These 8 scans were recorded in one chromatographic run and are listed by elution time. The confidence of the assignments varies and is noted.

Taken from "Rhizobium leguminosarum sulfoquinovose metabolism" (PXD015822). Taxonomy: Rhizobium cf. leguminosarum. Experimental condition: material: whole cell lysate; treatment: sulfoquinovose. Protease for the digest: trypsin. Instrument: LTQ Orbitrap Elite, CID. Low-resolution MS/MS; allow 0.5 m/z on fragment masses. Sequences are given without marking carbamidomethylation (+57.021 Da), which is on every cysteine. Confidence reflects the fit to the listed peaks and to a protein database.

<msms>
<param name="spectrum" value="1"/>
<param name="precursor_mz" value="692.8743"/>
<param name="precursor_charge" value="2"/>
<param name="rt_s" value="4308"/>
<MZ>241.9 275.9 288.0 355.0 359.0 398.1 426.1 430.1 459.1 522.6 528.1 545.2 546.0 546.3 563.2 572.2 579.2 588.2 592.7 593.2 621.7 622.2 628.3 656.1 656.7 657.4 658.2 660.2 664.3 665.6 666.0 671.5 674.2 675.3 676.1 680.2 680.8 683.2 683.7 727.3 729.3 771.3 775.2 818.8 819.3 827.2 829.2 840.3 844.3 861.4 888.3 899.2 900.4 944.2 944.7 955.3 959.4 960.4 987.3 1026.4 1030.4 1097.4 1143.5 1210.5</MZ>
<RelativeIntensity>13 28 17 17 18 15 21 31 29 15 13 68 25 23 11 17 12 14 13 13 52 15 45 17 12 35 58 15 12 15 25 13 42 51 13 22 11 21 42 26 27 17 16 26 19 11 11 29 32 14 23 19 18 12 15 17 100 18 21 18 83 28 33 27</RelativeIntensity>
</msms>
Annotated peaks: 288.0 [y(2) +IR]; 359.0 [y(3) +A]; 430.1 [y(4) +A]; 545.2 [y(5) +D]; 658.2 [y(6) +L]; 729.3 [y(7) +A]; 844.3 [y(8) +D]; 959.4 [y(9) +D]; 1030.4 [y(10) +A]; 1143.5 [y(11) +L]; 572.2 [y(11)^2+]; 621.7 [y(12)^2+ +V]; 657.4 [y(13)^2+ +A]; 355.0 [b(4)]; 426.1 [b(5) +A]; 656.1 [b(7) +DD]; 727.3 [b(8) +A]; 840.3 [b(9) +L]; 955.3 [b(10) +D]; 1026.4 [b(11) +A]; 1097.4 [b(12) +A]; 1210.5 [b(13) +I]; 398.1 [a(5)]; 683.7 [parent-H2O^2+]; 546.0 [y(5) M+1]; 960.4 [y(9) M+1]
Best hit: AAVLADDALDAAIR (confident)

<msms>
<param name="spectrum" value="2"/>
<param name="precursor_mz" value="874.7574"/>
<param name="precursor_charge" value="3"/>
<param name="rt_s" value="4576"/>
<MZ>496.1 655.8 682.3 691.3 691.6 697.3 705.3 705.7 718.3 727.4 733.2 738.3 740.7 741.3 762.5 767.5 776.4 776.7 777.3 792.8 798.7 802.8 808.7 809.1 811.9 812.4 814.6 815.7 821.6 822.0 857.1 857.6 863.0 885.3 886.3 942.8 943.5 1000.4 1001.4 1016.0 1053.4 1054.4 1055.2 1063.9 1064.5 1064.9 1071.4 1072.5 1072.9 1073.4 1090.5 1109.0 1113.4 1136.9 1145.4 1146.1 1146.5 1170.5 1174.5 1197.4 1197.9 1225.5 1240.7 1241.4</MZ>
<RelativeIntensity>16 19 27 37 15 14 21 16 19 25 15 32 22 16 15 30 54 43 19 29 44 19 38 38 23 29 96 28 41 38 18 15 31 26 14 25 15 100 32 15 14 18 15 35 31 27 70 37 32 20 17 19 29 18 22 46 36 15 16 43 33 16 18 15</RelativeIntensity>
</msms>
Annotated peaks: 496.1 [y(4)]; 738.3 [y(6) +NQ]; 885.3 [y(7) +F]; 1000.4 [y(8) +D]; 1071.4 [y(9) +A]; 1170.5 [y(10) +V]; 1241.4 [y(11) +A]; 1113.4 [y(20)^2+]; 1197.4 [y(22)^2+ +PA]; 798.7 [y(22)^3+]; 1240.7 [y(23)^2+ +S]; 691.3 [b(14)^2+]; 776.4 [b(16)^2+ +AV]; 811.9 [b(17)^2+ +A]; 942.8 [b(19)^2+ +DF]; 1063.9 [b(21)^2+ +NQ]; 1145.4 [b(22)^2+ +Y]; 1174.5 [b(23)^2+ +G]; 1053.4 [y(9)-H2O]; 1054.4 [y(9)-NH3]; 682.3 [b(14)-H2O^2+]; 767.5 [b(16)-H2O^2+]; 886.3 [y(7) M+1]; 1001.4 [y(8) M+1]; 1072.5 [y(9) M+1]
Best hit: AASPAGAYLIDHDVAVADFNQYGTR (confident)

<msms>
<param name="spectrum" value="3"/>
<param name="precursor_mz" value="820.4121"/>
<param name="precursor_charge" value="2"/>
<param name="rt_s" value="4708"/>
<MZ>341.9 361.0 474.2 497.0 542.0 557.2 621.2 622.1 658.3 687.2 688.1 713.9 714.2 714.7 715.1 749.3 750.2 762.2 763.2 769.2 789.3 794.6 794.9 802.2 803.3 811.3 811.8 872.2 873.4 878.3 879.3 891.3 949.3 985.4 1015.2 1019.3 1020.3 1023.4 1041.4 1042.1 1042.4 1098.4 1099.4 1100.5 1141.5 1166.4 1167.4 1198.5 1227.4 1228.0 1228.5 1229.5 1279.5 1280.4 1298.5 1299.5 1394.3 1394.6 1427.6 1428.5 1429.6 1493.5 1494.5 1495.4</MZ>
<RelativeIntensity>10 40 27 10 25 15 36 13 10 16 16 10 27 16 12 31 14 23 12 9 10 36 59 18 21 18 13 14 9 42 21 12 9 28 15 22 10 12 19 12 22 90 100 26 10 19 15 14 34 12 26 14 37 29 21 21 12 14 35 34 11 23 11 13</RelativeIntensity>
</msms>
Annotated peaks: 361.0 [y(3) +DVK]; 474.2 [y(4) +L]; 621.2 [y(5) +F]; 749.3 [y(6) +Q]; 878.3 [y(7) +E]; 1041.4 [y(8) +Y]; 1098.4 [y(9) +G]; 1227.4 [y(10) +E]; 1298.5 [y(11) +A]; 1427.6 [y(12) +E]; 714.2 [y(12)^2+]; 341.9 [b(3) +LVE]; 542.0 [b(5) +AE]; 762.2 [b(7) +GY]; 891.3 [b(8) +E]; 1019.3 [b(9) +Q]; 1166.4 [b(10) +F]; 1279.5 [b(11) +L]; 1394.6 [b(12) +D]; 1493.5 [b(13) +V]; 1023.4 [y(8)-H2O]; 811.3 [parent-H2O^2+]; 622.1 [y(5) M+1]; 750.2 [y(6) M+1]; 763.2 [b(7) M+1]; 879.3 [y(7) M+1]; 1020.3 [b(9) M+1]; 1167.4 [b(10) M+1]; 1280.4 [b(11) M+1]; 1299.5 [y(11) M+1]; 1428.5 [y(12) M+1]; 1494.5 [b(13) M+1]
Best hit: LVEAEGYEQFLDVK (confident)

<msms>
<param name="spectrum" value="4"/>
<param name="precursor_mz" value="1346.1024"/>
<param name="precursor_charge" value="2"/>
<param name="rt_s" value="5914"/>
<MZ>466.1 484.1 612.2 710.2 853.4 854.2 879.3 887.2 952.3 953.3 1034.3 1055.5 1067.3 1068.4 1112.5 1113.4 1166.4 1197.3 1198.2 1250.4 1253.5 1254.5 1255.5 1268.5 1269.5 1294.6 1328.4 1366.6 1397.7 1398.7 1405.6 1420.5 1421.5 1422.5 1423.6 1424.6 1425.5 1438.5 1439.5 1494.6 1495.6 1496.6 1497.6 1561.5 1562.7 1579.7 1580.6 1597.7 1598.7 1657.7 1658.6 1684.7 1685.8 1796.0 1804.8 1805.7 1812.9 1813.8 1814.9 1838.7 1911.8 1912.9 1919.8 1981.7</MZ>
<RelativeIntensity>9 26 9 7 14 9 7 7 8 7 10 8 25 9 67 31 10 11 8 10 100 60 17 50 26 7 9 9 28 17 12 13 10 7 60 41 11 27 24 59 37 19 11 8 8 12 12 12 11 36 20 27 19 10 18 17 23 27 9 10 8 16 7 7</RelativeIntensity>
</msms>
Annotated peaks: 466.1 [y(4)]; 710.2 [y(6) +ED]; 952.3 [y(8) +EL]; 1067.3 [y(9) +D]; 1166.4 [y(10) +V]; 1253.5 [y(11) +S]; 1366.6 [y(12) +I]; 1423.6 [y(13) +G]; 1494.6 [y(14) +A]; 1657.7 [y(15) +Y]; 1804.8 [y(16) +F]; 1919.8 [y(17) +D]; 887.2 [b(7)]; 1034.3 [b(8) +F]; 1197.3 [b(9) +Y]; 1268.5 [b(10) +A]; 1438.5 [b(12) +GI]; 1981.7 [b(17)]; 1405.6 [y(13)-H2O]; 1250.4 [b(10)-H2O]; 1420.5 [b(12)-H2O]; 1068.4 [y(9) M+1]; 1198.2 [b(9) M+1]; 1254.5 [y(11) M+1]; 1269.5 [b(10) M+1]; 1424.6 [y(13) M+1]; 1439.5 [b(12) M+1]; 1495.6 [y(14) M+1]; 1658.6 [y(15) M+1]; 1805.7 [y(16) M+1]
Best hit: YQYETSDFYAGISVDELEDGVYK (confident)

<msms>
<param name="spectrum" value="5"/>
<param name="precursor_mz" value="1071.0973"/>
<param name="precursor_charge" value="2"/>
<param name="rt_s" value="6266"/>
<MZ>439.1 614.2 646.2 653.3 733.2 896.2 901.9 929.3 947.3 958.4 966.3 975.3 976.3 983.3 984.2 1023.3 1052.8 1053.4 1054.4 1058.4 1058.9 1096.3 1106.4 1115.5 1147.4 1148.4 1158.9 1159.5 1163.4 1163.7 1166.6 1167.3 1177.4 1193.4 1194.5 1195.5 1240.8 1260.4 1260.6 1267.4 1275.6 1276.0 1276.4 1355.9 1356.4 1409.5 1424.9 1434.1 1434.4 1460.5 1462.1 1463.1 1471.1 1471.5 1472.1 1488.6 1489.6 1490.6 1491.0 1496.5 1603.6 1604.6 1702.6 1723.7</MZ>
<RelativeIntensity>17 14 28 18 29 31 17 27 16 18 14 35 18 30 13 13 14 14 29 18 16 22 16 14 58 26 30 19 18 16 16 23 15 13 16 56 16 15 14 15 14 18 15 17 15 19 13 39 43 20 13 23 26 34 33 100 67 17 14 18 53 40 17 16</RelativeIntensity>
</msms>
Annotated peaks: 975.3 [y(10)]; 1147.4 [y(12) +AT]; 1260.4 [y(13) +L]; 1488.6 [y(15) +PM]; 1603.6 [y(16) +D]; 1702.6 [y(17) +V]; 439.1 [b(4)]; 653.3 [b(6) +VD]; 1166.6 [b(11)]; 1058.4 [y(11)-H2O]; 958.4 [y(10)-NH3 or y(19)^2+]; 1148.4 [y(12) M+1]; 1489.6 [y(15) M+1]; 1604.6 [y(16) M+1]
Best hit: LIIVVDPMLATGNSSIAAIDK (probable)

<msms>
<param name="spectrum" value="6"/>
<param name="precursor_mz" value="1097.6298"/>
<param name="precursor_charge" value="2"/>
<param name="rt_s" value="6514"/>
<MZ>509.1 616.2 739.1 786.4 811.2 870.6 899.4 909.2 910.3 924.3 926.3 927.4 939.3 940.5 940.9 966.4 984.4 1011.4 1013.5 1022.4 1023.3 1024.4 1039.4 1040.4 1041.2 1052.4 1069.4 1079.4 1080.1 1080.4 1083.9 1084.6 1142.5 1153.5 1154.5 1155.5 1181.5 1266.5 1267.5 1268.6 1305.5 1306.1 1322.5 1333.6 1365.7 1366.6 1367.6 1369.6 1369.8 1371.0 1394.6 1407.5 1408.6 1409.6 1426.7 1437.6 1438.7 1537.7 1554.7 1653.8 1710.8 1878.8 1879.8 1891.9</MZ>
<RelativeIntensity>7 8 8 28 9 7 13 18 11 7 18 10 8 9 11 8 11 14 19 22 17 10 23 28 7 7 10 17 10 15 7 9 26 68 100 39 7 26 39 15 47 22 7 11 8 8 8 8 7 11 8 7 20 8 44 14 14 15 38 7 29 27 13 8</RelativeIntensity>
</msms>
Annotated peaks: 616.2 [y(6)]; 786.4 [y(8) +GL]; 899.4 [y(9) +L]; 1013.5 [y(10) +N]; 1142.5 [y(11) +E]; 1369.6 [y(13) +NI]; 1426.7 [y(14) +G]; 1554.7 [y(15) +Q]; 1653.8 [y(16) +V]; 1710.8 [y(17) +G]; 940.9 [y(19)^2+ +AV]; 984.4 [y(20)^2+ +S]; 939.3 [b(10)]; 1052.4 [b(11) +I]; 1181.5 [b(12) +E]; 1408.6 [b(14) +NL]; 1891.9 [b(19)]; 1537.7 [y(15)-NH3]
Best hit: LISAVGVQGNIENLGLEALGVK (confident)

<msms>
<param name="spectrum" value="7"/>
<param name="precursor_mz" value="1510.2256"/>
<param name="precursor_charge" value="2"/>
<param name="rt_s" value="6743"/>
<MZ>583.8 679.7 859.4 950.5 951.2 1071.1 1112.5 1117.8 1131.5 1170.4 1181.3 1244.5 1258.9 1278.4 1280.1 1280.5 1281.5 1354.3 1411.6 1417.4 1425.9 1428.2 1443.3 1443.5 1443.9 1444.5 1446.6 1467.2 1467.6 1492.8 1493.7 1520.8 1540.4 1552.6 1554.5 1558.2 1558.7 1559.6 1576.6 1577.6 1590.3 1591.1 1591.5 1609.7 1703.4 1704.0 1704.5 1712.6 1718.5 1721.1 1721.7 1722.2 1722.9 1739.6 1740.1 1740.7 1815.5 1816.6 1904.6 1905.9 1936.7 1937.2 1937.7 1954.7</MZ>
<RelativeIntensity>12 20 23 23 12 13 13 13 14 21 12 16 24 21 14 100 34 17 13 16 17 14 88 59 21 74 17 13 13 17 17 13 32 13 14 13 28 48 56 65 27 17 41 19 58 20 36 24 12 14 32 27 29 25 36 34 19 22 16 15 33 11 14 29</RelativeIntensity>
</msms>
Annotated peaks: 1280.5 [y(11)]; 1443.3 [y(12) +Y]; 1590.3 [y(13) +F]; 1703.4 [y(14) +L]; 1576.6 [b(14)]; 1739.6 [b(15) +Y]; 1411.6 [b(13)-H2O]; 1558.7 [b(14)-H2O]; 1559.6 [b(14)-NH3]; 1721.7 [b(15)-H2O]; 1281.5 [y(11) M+1]; 1577.6 [b(14) M+1]
Best hit: SVLPVFEETNSILFYPVQYEGEESSR (possible)

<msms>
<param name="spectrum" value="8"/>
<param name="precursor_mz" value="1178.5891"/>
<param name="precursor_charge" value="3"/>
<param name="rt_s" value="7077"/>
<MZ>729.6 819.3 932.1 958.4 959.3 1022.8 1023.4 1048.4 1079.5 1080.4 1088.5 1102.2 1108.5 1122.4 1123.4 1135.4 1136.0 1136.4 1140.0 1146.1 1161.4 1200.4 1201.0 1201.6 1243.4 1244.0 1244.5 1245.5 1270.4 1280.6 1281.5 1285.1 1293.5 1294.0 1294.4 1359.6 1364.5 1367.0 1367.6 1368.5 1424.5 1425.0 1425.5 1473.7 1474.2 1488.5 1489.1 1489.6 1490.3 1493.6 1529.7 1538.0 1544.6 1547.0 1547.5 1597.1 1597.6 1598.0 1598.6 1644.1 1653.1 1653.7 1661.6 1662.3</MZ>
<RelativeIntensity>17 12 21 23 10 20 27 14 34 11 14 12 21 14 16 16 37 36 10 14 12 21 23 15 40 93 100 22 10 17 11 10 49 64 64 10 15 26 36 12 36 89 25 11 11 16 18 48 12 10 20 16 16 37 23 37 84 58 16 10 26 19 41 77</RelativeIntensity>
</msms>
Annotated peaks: 1122.4 [y(11)]; 729.6 [y(14)^2+ +VVH]; 958.4 [y(19)^2+]; 1022.8 [y(20)^2+ +E]; 1136.0 [y(22)^2+ +LL]; 1200.4 [y(23)^2+ +E]; 1244.0 [y(24)^2+ +S]; 1293.5 [y(25)^2+ +V]; 1367.0 [y(26)^2+ +F]; 1424.5 [y(27)^2+ +D]; 1489.1 [y(28)^2+ +E]; 1597.1 [y(30)^2+ +TD]; 1661.6 [y(31)^2+ +E]; 1048.4 [b(9)]; 1135.4 [b(10) +S]; 1088.5 [b(20)^2+]; 1359.6 [b(12)-H2O]; 1079.5 [y(21)^2+ or b(20)-H2O^2+]
Best hit: VIETDEDFVSELLETEGVAVVHGSAFGLGPNFR (probable)